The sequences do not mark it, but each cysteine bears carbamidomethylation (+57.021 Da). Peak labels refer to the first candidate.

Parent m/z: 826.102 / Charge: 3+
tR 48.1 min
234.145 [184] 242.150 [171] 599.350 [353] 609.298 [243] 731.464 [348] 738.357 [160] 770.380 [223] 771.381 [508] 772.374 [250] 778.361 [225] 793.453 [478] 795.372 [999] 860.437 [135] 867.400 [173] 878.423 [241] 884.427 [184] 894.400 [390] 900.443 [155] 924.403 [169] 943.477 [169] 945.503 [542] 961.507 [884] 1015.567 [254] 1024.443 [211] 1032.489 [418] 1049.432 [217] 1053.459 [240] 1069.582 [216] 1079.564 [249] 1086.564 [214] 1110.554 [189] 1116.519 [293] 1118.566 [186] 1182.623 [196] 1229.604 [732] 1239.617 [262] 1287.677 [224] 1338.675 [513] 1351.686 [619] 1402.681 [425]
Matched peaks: 234.15 [y2], 242.15 [b2], 731.46 [y7], 771.38 [b16^2], 943.48 [y20-17^2], 1079.56 [y11], 1182.62 [b11], 1351.69 [y15]
Best candidate: LQGFQLTHSLGGGTGSGM[Oxidation]GTLLISK
Chance of being right: 90%
Also possible: none
PTMs: oxidation on M18 | Chemical formula: C107H178N30O35S | Calculated monoisotopic mass: 2475.2792 Da | Bond coverage: 7 of 24 | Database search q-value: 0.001 | Specificity: one end was not made by the enzyme | Residues whose order the peaks leave open: L1-Q2, G3-L10, G12-T14, G15-S16, G17-M18, G19-I23, S24-K25

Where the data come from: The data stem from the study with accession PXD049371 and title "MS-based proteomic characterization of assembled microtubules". The sample was taken from Bos taurus. Cleavage enzyme: trypsin. MS/MS acquired on Q Exactive HF.